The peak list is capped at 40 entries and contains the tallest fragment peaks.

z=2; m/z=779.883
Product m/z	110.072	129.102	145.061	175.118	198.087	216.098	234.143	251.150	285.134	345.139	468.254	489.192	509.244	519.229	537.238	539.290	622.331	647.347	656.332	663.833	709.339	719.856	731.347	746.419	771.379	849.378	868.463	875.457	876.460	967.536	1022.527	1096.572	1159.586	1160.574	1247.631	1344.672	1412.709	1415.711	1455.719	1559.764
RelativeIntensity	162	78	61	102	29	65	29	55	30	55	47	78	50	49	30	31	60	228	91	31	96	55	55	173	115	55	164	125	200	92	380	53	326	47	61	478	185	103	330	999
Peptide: GSAPSHFEVGSASVAR
Confidence: confident, 99%
Close rivals: none close
Modifications: none | Calculated mass: 1557.7536 Da | Matched intensity: 33% | Backbone bonds with an ion: 8 of 15 | Species: Nematostella vectensis | Measured neutral mass: 1557.751 Da | Order not shown by the fragments: G1-S2, P4-S5, G10-A15
What each peak is: y10 1022.527; y11 1159.586; y7 647.347; y8 746.419; imm. H 110.072; y9 875.457; y1 175.118; b3 216.098; b2 145.061; a6 509.244; b6-H2O 519.229; b6 537.238; b3-H2O 198.087

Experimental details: The sample under study is from Nematostella vectensis. The protein sample was treated with trypsin for digestion. The instrument was Q Exactive. Fragment m/z values are singly charged equivalents where a charge could be assigned, and as recorded otherwise.